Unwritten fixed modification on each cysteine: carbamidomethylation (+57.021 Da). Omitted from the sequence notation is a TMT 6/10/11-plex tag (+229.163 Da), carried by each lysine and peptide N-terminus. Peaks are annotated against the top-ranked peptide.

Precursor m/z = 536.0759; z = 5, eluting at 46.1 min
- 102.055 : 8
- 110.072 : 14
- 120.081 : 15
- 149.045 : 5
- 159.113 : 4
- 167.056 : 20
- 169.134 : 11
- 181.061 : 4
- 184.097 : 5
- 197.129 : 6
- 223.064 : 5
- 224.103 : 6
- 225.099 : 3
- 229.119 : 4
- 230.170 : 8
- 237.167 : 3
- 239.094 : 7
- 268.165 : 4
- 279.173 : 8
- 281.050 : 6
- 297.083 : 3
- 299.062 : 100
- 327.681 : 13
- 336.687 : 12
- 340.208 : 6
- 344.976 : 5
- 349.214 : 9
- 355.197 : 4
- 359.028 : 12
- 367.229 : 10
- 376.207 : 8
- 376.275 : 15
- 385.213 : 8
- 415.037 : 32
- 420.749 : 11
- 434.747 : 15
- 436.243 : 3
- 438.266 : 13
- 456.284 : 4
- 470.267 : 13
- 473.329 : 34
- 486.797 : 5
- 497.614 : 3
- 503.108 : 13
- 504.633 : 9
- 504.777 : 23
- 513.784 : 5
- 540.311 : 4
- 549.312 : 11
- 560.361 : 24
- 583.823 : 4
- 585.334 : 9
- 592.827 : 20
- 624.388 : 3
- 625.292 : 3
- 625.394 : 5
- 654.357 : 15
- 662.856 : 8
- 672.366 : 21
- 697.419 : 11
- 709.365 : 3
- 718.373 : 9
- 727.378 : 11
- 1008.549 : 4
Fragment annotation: 102.06: imm E, 110.07: imm H, 120.08: imm F, 169.13: int PV-CO, 197.13: int PV, 225.10: int HS, 229.12: int VE, 230.17: tag ion, 237.17: y2^2, 268.17: int PVA, 327.68: b4-H2O^2, 336.69: b4^2, 340.21: y4-H2O^2, 349.21: y4^2, 355.20: int SPVA, 367.23: b1, 376.21: b5-H2O^2, 376.28: y1, 385.21: b5^2, 434.75: b6^2, 438.27: b2, 456.28: y6^2, 470.27: b7^2, 473.33: y2, 504.78: b8-H2O^2, 513.78: b8^2, 540.31: y8-H2O^2, 549.31: y8^2, 560.36: y3, 583.82: y9-H3PO4^2, 585.33: b3, 654.36: b4-H2O, 662.86: y11-H3PO4^2, 672.37: b4, 697.42: y4, 727.38: y12-H3PO4^2, 1008.55: b8-H2O
Sequence: HAFSPVASVESAS[Phospho]GETLHSPK
Reliability: toss-up, 60%
Competing matches: HAFSPVASVES[Phospho]ASGETLHSPK (long shot, 30%); HAFSPVASVESASGET[Phospho]LHSPK (long shot, 5%)
From protein: Alpha-2-HS-glycoprotein (Ahsg, P29699)
Protein positions: 302-322
Taxon: Mus musculus
Precursor neutral mass: 2675.343 Da

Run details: The specimen is from Mus musculus. Sample details: material: liver; extract: phosphopeptides (IMAC enrichment). The proteins had been digested by trypsin. Which instrument and fragmentation? Q Exactive Plus and HCD.